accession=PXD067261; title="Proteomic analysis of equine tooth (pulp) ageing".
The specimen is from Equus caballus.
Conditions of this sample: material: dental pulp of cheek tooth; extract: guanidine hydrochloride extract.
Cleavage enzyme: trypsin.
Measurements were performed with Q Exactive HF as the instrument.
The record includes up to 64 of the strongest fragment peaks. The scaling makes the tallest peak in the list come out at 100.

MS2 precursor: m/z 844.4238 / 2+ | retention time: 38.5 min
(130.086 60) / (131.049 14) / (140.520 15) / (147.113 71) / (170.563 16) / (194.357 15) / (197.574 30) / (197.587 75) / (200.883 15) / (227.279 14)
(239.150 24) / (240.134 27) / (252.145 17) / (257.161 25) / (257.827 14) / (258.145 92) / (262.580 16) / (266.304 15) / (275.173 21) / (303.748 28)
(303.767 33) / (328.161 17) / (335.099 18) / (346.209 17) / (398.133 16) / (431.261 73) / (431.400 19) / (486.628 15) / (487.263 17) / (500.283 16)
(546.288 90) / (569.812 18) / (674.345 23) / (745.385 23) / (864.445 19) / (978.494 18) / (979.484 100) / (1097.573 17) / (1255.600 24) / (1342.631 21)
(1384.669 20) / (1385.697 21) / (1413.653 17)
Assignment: AATSRYTLN[Deamidated]FESAQK 95%
Modified residues: deamidation on N9 | Chemical formula: C73H114N20O26 | Calculated monoisotopic mass: 1686.8213 Da | Error: +6.9 ppm | Explained intensity: 37% | Bond coverage: 6 of 14 | Measured neutral mass: 1686.833 Da
Assignments: 130.086 y1-NH3 | 147.113 y1 | 257.161 y2-H2O | 258.145 y2-NH3 | 275.173 y2 | 346.209 y3 | 487.263 b5 | 979.484 b9 | 1255.600 b11 | 1342.631 b12 | 1413.653 b13